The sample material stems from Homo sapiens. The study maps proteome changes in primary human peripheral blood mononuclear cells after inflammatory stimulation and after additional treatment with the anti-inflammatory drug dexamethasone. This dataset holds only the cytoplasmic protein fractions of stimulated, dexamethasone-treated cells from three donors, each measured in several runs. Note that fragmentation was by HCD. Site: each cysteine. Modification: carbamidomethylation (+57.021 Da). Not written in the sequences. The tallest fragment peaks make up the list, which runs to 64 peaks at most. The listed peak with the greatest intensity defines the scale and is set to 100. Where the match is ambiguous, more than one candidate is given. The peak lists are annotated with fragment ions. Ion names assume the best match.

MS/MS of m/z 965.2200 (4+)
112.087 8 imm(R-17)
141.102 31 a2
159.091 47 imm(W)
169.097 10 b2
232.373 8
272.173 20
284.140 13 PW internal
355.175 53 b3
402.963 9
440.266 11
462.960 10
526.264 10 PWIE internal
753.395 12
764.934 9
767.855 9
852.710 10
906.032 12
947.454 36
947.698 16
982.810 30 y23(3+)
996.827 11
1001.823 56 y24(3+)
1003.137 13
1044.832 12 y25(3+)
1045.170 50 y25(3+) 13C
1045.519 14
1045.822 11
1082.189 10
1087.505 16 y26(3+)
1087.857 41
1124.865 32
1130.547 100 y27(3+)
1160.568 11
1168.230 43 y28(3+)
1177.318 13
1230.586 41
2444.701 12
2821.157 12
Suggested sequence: APWIEQEGPEYWDRNTQIFKTNTQTYRESLR picked at isotope +1
Probability correct: 0.15
Could also be: APWIEQEGPEYWDRN[+0.9840]TQIFKTNTQTYRESLR, probability 0.10; APWIEQEGPEYWDRNTQIFKTN[+0.9840]TQTYRESLR, probability 0.10; APWIEQ[+0.9840]EGPEYWDRNTQIFKTNTQTYRESLR, probability 0.05
Precursor neutral mass: 3856.851 Da (M+1 peak)